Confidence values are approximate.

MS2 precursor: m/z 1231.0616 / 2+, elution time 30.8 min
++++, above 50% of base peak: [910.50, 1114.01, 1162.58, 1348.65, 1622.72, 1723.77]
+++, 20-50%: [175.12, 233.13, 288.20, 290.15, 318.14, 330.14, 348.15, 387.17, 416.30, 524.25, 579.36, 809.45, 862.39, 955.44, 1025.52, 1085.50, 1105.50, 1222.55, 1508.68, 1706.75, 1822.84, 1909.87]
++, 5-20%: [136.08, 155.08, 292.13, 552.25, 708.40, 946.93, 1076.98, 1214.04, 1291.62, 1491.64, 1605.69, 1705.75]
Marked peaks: 175.12 = y1 | 288.20 = y2 | 416.30 = y3 | 579.36 = y4 | 708.40 = y5 | 809.45 = y6 | 910.50 = y7 | 1025.52 = y8 | 1162.58 = y9 | 1291.62 = y10 | 1348.65 = y11 | 1508.68 = y12 | 1622.72 = y13 | 1723.77 = y14 | 862.39 = y14++ | 1822.84 = y15 | 1909.87 = y16 | 955.44 = y16++ | 1085.50 = y18++ | 1114.01 = y19++ | 292.13 = b3 | 552.25 = b5 | 1491.64 = y12-NH3 | 1605.69 = y13-NH3 | 1705.75 = y14-H2O | 1706.75 = y14-NH3 | 946.93 = y16-NH3++ | 1076.98 = y18-NH3++ | 1105.50 = y19-NH3++ | 524.25 = a5 | 1222.55 = p-NH3++ | 155.08 = int GP | 318.14 = int YGP | 330.14 = int PYS-H2O | 348.15 = int PYS | 136.08 = Y immonium
Candidate sequences:
1) AYGPYSVTNC[Carbamidomethyl]GEHDTTEYKLR (99%)
Matched intensity: 93%; Cleavages seen: 18 of 20; Protein's organism: Homo sapiens; Precursor neutral mass: 2460.109 Da; Order not shown by the fragments: A1-Y2, P4-Y5

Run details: Origin (species): Homo sapiens. Sample conditions: clinical group: histologically normal; time: adult; material: natural killer cells; extract: basic reversed-phase peptide fractionation; method: basic reversed-phase fractionation, LTQ Orbitrap Elite; fraction: 26. Protein cleavage by trypsin. MS2 fragmentation method: HCD.